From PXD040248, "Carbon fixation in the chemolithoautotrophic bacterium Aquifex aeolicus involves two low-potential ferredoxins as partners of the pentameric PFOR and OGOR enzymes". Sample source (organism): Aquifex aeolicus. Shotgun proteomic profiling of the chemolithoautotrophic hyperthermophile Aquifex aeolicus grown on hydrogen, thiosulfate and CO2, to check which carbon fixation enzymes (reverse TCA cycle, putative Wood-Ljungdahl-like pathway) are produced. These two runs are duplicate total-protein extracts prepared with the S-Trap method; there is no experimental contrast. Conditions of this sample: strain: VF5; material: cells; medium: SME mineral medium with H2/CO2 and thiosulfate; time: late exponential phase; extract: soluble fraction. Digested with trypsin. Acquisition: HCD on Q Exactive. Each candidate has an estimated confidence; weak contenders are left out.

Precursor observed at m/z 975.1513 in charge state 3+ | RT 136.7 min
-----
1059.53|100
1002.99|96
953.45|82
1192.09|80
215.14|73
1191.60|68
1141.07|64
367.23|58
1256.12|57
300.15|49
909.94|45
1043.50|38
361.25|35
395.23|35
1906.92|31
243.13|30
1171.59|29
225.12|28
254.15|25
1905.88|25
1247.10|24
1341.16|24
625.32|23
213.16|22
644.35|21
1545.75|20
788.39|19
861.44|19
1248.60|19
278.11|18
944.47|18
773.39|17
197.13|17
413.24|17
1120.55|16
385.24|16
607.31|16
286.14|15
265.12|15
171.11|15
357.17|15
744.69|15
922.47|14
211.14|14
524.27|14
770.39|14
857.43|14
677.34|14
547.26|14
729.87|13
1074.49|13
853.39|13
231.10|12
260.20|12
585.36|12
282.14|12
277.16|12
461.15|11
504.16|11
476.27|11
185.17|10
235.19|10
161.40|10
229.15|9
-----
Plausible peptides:
#1 ELGIETYLVSGSESSTVKGESFFDTLK, 0.99
PTMs: none
Elemental formula: C130H203N29O47
Calculated monoisotopic mass: 2922.4386 Da
Explained intensity: 70%
Bonds covered: 17 of 26
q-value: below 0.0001
Protein: Aspartate carbamoyltransferase catalytic subunit (pyrB, O66726)
Residues: 58-84
Observed mass: 2922.432 Da
Annotated peaks: 1059.53 = y_20^2, 1002.99 = y_19^2, 953.45 = y_18^2, 215.14 = a_2, 1191.60 = y_22^2, 1141.07 = y_21^2, 1256.12 = y_23^2, 300.15 = b_3, 909.94 = y_17^2, 1043.50 = y_9, 361.25 = y_3, 395.23 = b_4-18, 243.13 = b_2, 1171.59 = y_10, 225.12 = b_2-18, 1905.88 = y_18, 1247.10 = y_23-18^2, 1341.16 = y_25^2, 625.32 = b_6-18, 213.16 = internal LV, 1545.75 = y_14, 788.39 = b_7-18, 944.47 = y_18-18^2, 773.39 = y_14^2, 413.24 = b_4, 385.24 = a_4, 265.12 = internal TY, 171.11 = internal LG, 524.27 = b_5-18, 857.43 = y_7, 677.34 = y_12-18^2, 729.87 = y_13^2, 231.10 = internal ET, 260.20 = y_2, 282.14 = b_3-18, 277.16 = internal YL, 476.27 = y_4, 185.17 = internal LV-28